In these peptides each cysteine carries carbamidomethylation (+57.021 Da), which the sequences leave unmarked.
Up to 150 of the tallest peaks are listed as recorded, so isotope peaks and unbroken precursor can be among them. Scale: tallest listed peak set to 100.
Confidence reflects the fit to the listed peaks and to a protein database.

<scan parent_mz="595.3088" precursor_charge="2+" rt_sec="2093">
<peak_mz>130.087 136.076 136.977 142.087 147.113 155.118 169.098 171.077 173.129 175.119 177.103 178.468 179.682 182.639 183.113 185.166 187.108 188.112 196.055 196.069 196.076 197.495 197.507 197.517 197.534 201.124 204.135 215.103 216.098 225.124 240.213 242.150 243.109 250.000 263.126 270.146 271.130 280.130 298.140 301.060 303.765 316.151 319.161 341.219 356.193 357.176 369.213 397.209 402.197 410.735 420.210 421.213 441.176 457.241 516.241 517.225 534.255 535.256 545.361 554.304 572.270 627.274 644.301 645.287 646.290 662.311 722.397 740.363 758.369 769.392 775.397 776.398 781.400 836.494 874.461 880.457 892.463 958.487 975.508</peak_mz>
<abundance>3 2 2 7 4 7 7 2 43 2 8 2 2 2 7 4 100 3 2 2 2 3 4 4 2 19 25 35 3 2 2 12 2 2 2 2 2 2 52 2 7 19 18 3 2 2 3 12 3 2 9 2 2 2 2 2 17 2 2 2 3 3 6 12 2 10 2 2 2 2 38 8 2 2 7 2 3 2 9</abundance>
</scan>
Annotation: y1 +K 147.11, y2 +G 204.14, y3 +D 319.16, y4 +T 420.21, y5 +N 534.26, y6 +Q 662.31, y7 +L 775.40, y8 +V 874.46, y9 +T 975.51, b2 +DV 215.10, b3 +T 316.15, y1-NH3 130.09, y4-H2O 402.20, y5-H2O 516.24, y5-NH3 517.23, y6-H2O 644.30, y6-NH3 645.29, y7-NH3 758.37, y9-NH3 958.49, b3-H2O 298.14, b4-H2O 397.21, a2 187.11, internal VT-CO 173.13, internal VT-H2O 183.11, internal VT 201.12, internal NT 216.10, internal LQ 242.15, internal QN 243.11, internal VLQ 341.22, internal LQN 356.19, internal LQNT 457.24, a2 M+1 188.11, y4 M+1 421.21, y5 M+1 535.26, y6-NH3 M+1 646.29, y7 M+1 776.40
Proposed peptides:
  DVTVLQNTDGK (prob. 99%)
PTMs: none
Molecular formula: C49H84N14O20
Monoisotopic mass: 1188.5986 Da
Precursor neutral mass: 1188.603 Da
Stretches of unproven order: D1-V2

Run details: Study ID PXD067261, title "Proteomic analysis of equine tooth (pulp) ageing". The biological material was derived from Equus caballus. Sample conditions: material: dental pulp of cheek tooth; extract: guanidine hydrochloride extract. The peptides come from proteins digested with trypsin. The data come from Q Exactive HF.